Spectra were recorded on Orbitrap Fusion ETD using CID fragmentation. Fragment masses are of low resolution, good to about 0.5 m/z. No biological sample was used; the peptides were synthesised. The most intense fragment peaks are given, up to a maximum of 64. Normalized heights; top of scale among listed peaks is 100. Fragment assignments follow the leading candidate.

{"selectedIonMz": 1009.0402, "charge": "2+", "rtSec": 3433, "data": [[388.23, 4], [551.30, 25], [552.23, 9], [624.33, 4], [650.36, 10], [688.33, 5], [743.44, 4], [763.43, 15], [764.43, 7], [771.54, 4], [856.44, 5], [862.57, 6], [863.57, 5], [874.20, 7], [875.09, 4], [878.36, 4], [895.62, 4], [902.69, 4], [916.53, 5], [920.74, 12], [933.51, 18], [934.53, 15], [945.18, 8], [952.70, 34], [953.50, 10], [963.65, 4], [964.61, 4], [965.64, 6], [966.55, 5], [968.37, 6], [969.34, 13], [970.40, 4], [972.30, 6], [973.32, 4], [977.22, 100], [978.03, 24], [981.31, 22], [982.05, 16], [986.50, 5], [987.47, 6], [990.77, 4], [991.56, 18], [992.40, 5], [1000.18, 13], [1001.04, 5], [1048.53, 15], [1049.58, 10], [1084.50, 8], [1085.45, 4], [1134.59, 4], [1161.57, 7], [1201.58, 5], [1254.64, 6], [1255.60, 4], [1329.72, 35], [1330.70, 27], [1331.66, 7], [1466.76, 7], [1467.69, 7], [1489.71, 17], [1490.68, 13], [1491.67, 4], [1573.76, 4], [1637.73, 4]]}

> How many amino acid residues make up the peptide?
18 amino acid residues.

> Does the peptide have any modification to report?
The answer is yes: oxidation on M5 and carbamidomethylation on C6.

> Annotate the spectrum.
y3 = 388.23, y4 = 551.30, y5 = 650.36, y6 = 763.43, y7 = 862.57, y8 = 933.51, y9 = 1048.53, y10 = 1161.57, y12 = 1329.72, y13 = 1489.71, y17^2 = 952.70, b6 = 688.33, b8 = 856.44, b9 = 969.34, b10 = 1084.50, b12 = 1254.64, b14 = 1466.76, y8-NH3 = 916.53, parent-H2O^2 = 1000.18, y4 isotope = 552.23, y6 isotope = 764.43, b9 isotope = 970.40, y9 isotope = 1049.58, b10 isotope = 1085.45, b12 isotope = 1255.60, y12 isotope = 1330.70, b14 isotope = 1467.69, y13 isotope = 1490.68

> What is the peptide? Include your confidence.
1. LPGLM(ox)C(cam)PAIDAVLVYVNR | 0.98

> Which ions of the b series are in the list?
b6, b8, b9, b10, b12 and b14.

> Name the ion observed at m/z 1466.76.
m/z 1466.76 represents b14, namely the first 14 residues (LPGLMCPAIDAVLV), charge 1+.

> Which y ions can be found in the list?
y3, y4, y5, y6, y7, y8, y9, y10, y12, y13 and y17.